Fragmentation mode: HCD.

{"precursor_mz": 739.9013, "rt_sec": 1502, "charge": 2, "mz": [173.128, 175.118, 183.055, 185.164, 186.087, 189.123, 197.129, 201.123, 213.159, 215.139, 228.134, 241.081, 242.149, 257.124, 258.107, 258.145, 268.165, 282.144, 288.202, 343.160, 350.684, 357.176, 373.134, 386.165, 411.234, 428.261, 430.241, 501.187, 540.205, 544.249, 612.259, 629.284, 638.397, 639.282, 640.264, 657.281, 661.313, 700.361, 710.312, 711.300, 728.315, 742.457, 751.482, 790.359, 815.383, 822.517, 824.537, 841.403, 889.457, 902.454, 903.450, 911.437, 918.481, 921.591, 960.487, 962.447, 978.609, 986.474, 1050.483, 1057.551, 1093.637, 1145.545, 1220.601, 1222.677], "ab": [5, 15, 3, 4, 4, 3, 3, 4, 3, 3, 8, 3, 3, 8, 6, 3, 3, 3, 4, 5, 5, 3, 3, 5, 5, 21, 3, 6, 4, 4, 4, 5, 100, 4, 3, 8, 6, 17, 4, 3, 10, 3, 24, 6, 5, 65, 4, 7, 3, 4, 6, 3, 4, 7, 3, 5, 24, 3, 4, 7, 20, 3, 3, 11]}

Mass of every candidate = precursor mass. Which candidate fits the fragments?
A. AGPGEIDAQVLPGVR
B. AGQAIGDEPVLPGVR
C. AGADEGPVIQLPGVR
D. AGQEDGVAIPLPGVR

The answer is D.

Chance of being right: 0.99
What each peak is: 175.118 is y1; 186.087 is internal GQ; 228.134 is internal GVA; 257.124 is b3; 258.107 is internal QE; 268.165 is internal LPG; 343.160 is internal DGVA; 373.134 is internal QED; 386.165 is b4; 411.234 is y4-NH3; 428.261 is y4; 540.205 is b6-H2O; 629.284 is a7; 638.397 is y6; 657.281 is b7; 710.312 is b8-H2O; 711.300 is b8-NH3; 728.315 is b8; 751.482 is y7; 822.517 is y8; 841.403 is b9; 921.591 is y9; 978.609 is y10; 1093.637 is y11; 1222.677 is y12